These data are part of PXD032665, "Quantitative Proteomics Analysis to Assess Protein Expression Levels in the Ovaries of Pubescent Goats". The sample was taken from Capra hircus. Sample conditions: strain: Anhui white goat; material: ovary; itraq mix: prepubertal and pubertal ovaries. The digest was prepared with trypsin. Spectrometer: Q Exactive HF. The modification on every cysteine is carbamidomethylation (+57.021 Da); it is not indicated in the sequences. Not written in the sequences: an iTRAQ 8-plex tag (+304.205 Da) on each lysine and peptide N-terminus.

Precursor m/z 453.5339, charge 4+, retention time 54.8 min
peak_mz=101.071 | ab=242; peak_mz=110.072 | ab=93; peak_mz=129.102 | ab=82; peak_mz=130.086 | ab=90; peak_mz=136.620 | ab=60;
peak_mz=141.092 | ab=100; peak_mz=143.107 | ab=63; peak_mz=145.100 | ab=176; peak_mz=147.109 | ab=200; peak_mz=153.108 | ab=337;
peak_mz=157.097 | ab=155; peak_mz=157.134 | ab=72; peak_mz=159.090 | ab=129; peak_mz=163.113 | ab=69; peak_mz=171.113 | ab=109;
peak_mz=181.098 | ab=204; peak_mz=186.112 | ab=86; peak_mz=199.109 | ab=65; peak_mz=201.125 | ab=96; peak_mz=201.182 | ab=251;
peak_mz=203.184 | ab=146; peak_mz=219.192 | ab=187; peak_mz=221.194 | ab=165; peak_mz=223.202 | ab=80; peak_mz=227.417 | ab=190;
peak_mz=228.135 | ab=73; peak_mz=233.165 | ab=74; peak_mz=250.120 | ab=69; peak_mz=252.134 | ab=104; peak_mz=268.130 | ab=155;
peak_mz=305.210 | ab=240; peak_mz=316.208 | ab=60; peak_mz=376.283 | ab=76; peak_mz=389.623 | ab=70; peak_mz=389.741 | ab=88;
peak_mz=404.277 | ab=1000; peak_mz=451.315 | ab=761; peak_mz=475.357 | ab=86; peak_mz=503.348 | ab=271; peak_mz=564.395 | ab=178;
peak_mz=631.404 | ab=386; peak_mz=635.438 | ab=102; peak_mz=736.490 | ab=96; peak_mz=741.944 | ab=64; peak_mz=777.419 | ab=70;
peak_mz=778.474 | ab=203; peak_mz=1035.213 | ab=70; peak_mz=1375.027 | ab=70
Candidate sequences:
* VVQFLSPTALK	near certain, 99%
Precursor error: -6.2 ppm
Explained intensity: 52%
Bonds covered: 8 of 10
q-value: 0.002
Residues whose order the peaks leave open: L5-P7
Annotation:
imm Q: 101.071
int PT-CO: 171.113
int PT-H2O: 181.098
int PT: 199.109
int VQ: 228.135
tag ion: 305.210
a1: 376.283
b1: 404.277
y1: 451.315
a2: 475.357
b2: 503.348
y2: 564.395
b3: 631.404
y3: 635.438
y4: 736.490
b4: 778.474